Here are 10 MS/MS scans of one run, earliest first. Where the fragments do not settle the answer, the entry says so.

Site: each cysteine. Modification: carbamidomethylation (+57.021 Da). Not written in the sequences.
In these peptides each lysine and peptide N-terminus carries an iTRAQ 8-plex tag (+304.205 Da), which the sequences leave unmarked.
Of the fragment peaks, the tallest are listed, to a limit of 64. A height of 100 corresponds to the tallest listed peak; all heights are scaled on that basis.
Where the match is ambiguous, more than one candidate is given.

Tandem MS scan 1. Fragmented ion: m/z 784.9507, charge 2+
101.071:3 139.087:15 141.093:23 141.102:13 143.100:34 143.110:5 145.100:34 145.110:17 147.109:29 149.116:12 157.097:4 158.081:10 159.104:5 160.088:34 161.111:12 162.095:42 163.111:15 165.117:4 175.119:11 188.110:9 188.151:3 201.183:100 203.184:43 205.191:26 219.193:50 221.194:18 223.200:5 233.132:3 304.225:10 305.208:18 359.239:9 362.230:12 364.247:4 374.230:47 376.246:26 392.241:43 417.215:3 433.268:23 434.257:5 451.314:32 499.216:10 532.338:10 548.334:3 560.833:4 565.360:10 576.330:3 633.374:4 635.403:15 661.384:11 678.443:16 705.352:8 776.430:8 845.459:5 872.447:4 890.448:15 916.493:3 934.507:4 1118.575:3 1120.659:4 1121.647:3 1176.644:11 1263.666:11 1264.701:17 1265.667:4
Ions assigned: 451.314 y1, 565.360 y2, 678.443 y3, 1176.644 y8, 392.241 b1, 576.330 b3, 890.448 b6, 776.430 y4-NH3, 872.447 b6-H2O, 364.247 a1, 548.334 a3, 101.071 imm Q
Top hit: SPSQADINK via the M+1 peak
Match probability: 99%

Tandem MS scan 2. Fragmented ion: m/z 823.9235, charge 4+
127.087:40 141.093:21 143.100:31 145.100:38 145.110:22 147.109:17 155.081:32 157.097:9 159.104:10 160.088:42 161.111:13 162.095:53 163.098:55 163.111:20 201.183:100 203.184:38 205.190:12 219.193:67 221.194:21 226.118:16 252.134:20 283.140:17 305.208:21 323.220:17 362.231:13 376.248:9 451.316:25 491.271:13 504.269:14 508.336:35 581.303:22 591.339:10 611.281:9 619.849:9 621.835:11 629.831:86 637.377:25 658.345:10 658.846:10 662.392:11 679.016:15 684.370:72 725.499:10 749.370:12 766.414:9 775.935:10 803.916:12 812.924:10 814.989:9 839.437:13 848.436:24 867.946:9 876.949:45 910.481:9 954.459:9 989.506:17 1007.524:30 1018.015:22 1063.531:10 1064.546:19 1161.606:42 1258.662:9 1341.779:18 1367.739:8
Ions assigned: 451.316 y1, 508.336 y2, 637.377 y3, 766.414 y4, 910.481 y6, 1007.524 y7, 504.269 y7(2+), 1064.546 y8, 1161.606 y9, 581.303 y9(2+), 1258.662 y10, 629.831 y10(2+), 658.345 y11(2+), 362.231 b1, 491.271 b2, 749.370 b5, 591.339 b6(2+), 619.849 b7(2+), 1367.739 b8, 684.370 b8(2+), 812.924 b11(2+), 848.436 b12(2+), 876.949 b13(2+), 989.506 b15(2+), 1018.015 b16(2+), 954.459 y18-H2O(2+), 803.916 b11-H2O(2+), 839.437 b12-H2O(2+), 867.946 b13-H2O(2+), 127.087 int GP-CO, 155.081 int GP, 226.118 int PQ, 252.134 int GPP, 283.140 int GPQ, 658.846 y11(2+) 13C
Top hit: GESGNKGEP[Oxidation]GSAGPQGPPGPSGEEGK
Match probability: 70%

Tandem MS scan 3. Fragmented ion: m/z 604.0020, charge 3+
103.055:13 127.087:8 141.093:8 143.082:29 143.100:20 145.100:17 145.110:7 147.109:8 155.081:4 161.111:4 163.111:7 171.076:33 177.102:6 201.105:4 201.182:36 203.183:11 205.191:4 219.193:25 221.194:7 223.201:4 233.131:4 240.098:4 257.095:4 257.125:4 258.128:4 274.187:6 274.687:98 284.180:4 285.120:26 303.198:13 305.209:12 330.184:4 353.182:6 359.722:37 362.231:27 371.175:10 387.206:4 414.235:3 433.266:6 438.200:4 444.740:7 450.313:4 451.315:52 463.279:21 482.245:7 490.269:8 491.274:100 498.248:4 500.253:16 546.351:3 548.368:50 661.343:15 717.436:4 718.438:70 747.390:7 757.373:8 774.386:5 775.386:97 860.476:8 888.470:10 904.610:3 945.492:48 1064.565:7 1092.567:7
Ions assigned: 451.315 y1, 548.368 y2, 274.687 y2(2+), 303.198 y3(2+), 718.438 y4, 359.722 y4(2+), 362.231 b1, 491.274 b2, 661.343 b4, 775.386 b5, 888.470 b6, 945.492 b7, 1092.567 b8, 757.373 b5-H2O, 463.279 a2, 747.390 a5, 860.476 a6, 1064.565 a8, 127.087 int GP-CO, 143.082 int P[Oxidation]G-CO, 155.081 int GP, 171.076 int P[Oxidation]G, 285.120 int P[Oxidation]GN, 305.209 whole tag
Top hit: GEP[Oxidation]GNIGFP[Oxidation]GPK
Match probability: 75%

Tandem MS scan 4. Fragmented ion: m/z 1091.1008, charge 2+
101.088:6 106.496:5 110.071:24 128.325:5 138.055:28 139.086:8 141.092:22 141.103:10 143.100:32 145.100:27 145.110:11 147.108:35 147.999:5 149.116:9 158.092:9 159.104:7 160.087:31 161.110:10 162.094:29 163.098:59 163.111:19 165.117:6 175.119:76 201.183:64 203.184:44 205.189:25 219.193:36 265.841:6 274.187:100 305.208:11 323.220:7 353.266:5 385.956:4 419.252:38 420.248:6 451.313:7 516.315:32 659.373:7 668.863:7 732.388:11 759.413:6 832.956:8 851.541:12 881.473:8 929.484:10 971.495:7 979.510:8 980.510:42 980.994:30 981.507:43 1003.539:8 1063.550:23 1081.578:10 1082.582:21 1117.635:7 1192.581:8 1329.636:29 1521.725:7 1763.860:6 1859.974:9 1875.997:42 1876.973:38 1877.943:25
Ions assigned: 175.119 y1, 274.187 y2, 516.315 y4, 732.388 y6, 1063.550 y9, 1192.581 y10, 1329.636 y11, 881.473 y12(2+), 419.252 b1, 851.541 b2, 832.956 b9(2+), 1003.539 b12(2+), 158.092 y1-NH3, 659.373 b6-H2O(2+), 759.413 b8-H2O(2+), 1081.578 prec-H2O(2+), 110.071 imm H
Top hit: NKHESMISELEVR via the M+1 peak
Match probability: 99%

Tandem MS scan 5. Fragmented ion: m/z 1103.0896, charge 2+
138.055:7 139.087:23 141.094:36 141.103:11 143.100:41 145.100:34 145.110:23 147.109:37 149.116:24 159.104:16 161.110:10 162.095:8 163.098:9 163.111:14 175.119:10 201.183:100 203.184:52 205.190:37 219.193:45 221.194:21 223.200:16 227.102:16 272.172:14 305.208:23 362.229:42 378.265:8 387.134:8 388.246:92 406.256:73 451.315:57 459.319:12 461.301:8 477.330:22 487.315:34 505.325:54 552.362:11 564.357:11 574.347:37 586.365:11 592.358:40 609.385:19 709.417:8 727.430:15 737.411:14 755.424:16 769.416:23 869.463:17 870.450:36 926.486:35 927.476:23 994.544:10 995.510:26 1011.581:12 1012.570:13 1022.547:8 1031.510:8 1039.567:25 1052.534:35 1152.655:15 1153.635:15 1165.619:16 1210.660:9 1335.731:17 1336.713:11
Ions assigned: 451.315 y1, 552.362 y2, 609.385 y3, 769.416 y4, 995.510 y6, 1052.534 y7, 1165.619 y8, 1335.731 y10, 406.256 b1, 505.325 b2, 592.358 b3, 755.424 b4, 869.463 b5, 926.486 b6, 1039.567 b7, 1152.655 b8, 487.315 b2-H2O, 574.347 b3-H2O, 737.411 b4-H2O, 1022.547 b7-NH3, 378.265 a1, 477.330 a2, 564.357 a3, 727.430 a4, 1011.581 a7, 387.134 int PEC
Top hit: TVSYNGILGPECGTK via the M+1 peak
Match probability: 70%
Other candidates: TVSYN[Deamidated]GILGPECGTK 25%

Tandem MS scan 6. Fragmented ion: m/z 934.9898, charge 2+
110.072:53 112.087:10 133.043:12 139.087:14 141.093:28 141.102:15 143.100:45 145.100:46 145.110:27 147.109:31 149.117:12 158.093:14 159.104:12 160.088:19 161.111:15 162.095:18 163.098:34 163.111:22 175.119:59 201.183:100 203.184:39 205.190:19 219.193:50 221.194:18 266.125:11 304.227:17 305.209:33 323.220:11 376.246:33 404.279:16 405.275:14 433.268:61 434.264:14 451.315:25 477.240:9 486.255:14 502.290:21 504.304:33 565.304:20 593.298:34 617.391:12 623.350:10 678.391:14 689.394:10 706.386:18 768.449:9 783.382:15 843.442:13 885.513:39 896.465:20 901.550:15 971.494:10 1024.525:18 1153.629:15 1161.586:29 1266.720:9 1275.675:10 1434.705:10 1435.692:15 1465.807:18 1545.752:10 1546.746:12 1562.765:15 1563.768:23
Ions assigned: 175.119 y1, 623.350 y5, 783.382 y6, 896.465 y7, 1024.525 y8, 1161.586 y9, 1434.705 y11, 433.268 b1, 593.298 b2, 706.386 b3, 843.442 b4, 971.494 b5, 158.093 y1-NH3, 405.275 a1, 565.304 a2, 678.391 a3, 110.072 imm H, 112.087 imm R-NH3, 133.043 imm C(cam)
Top hit: QCIHQLCFTSLR via the M+2 peak
Match probability: 99%

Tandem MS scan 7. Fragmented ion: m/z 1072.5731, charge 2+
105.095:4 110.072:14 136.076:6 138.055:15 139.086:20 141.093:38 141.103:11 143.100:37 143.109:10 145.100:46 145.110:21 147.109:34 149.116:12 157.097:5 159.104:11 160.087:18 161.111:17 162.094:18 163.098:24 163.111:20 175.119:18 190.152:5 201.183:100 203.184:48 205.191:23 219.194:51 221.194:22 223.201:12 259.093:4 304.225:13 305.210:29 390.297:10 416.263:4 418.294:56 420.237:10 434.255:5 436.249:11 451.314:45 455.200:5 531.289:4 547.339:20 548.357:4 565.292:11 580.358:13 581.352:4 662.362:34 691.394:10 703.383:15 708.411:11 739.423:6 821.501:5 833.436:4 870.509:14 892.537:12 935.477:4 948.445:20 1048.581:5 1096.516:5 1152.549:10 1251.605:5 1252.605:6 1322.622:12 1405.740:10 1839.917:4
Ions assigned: 451.314 y1, 580.358 y2, 708.411 y3, 821.501 y4, 892.537 y5, 418.294 b1, 547.339 b2, 662.362 b3, 833.436 b5, 948.445 b6, 1152.549 b8, 1251.605 b9, 1322.622 b10, 691.394 y3-NH3, 390.297 a1, 305.210 whole tag, 1252.605 b9 13C
Top hit: IEDGNDFGVAIQEK via the M+1 peak
Match probability: 99%

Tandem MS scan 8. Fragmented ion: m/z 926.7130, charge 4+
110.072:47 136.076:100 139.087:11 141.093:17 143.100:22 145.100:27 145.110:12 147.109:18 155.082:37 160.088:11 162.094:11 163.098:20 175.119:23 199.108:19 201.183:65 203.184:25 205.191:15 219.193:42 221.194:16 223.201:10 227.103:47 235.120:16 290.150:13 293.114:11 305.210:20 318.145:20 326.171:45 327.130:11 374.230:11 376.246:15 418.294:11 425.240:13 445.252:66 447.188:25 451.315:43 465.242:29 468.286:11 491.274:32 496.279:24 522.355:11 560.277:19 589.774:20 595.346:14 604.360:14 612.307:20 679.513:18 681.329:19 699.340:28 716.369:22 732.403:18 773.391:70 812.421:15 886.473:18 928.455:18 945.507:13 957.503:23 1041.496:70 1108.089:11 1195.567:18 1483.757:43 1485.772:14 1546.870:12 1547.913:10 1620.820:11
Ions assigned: 175.119 y1, 445.252 y4, 560.277 y5, 716.369 y7, 773.391 y8, 886.473 y9, 957.503 y10, 1483.757 y16, 1620.820 y17, 945.507 y20(2+), 1108.089 y23(2+), 465.242 b1, 612.307 b2, 699.340 b3, 812.421 b4, 1041.496 b6, 1195.567 b8, 681.329 b3-H2O, 155.082 int PG, 199.108 int EP-CO, 227.103 int EP, 235.120 int HP, 293.114 int YE, 318.145 int PGY, 326.171 int PEV, 327.130 int DNP, 425.240 int PEVV, 447.188 int PGYE, 496.279 int PEVVA, 595.346 int PEVVAV, 110.072 imm H, 136.076 imm Y, 305.210 whole tag
Top hit: CFSIDNPGYEPEVVAVHPGGDTVAIGGVDGNVR via the M+2 peak
Match probability: 99%

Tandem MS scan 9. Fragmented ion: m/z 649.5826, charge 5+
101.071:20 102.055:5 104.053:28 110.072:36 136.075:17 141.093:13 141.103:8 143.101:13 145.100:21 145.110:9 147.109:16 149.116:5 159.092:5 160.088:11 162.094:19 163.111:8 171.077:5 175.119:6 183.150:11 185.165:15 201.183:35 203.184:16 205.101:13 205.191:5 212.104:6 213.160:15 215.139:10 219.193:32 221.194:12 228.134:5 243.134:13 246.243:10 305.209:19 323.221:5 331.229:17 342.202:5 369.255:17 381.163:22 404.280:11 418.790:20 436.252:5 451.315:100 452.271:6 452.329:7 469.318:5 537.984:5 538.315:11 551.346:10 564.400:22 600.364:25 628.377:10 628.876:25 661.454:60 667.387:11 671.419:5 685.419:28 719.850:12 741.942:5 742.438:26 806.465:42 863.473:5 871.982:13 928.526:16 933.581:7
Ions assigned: 451.315 y1, 564.400 y2, 661.454 y3, 331.229 y3(2+), 933.581 y6, 369.255 b1(2+), 418.790 b2(2+), 469.318 b3(2+), 600.364 b5(2+), 628.876 b6(2+), 685.419 b7(2+), 742.438 b8(2+), 806.465 b9(2+), 871.982 b10(2+), 928.526 b11(2+), 863.473 b10-NH3(2+), 185.165 int IV-CO, 212.104 int NP, 213.160 int IV, 215.139 int IE-CO, 228.134 int LN, 243.134 int IE, 342.202 int VIE, 101.071 imm Q, 102.055 imm E, 104.053 imm M, 305.209 whole tag
Top hit: KVTFN[Deamidated]GLNQMIVIELGTNPLK via the M+1 peak
Match probability: 80%

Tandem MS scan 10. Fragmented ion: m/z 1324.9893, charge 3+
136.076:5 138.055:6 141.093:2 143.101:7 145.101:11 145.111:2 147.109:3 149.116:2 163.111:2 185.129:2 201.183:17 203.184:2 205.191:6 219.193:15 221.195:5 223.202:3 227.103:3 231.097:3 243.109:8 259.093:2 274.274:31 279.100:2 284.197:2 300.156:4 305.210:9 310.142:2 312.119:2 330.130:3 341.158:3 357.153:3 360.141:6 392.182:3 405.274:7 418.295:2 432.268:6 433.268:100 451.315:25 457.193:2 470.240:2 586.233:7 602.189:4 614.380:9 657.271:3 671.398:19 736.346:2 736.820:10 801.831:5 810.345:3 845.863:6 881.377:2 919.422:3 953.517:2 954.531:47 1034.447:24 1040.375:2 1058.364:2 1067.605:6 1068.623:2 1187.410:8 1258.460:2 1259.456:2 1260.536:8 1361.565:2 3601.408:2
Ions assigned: 451.315 y1, 614.380 y2, 671.398 y3, 954.531 y5, 1067.605 y6, 433.268 b1, 919.422 b5, 1034.447 b6, 1260.536 b8, 405.274 a1, 185.129 int AL, 227.103 int PE, 231.097 int ET, 243.109 int NQ, 259.093 int EE, 284.197 int ALV, 341.158 int PWG, 360.141 int ETE, 392.182 int IDY, 457.193 int PETE, 586.233 int PETEE, 657.271 int PETEEA, 136.076 imm Y, 305.210 whole tag
Top hit: QPNCDDPETEEAALVAIDYINQNLPWGYK via the M+1 peak
Match probability: 80%

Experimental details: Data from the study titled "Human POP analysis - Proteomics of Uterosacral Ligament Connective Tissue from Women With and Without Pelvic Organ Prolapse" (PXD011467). The origin of the sample is Homo sapiens. Tissue ground in liquid nitrogen, extracted in SDS/DTT/Tris buffer at 95 °C with sonication, tryptic digestion, iTRAQ labelling, LC-MS/MS on a Q Exactive. Conditions of this sample: material: uterosacral ligament connective tissue. Enzyme: trypsin. The mass spectrometer was Q Exactive.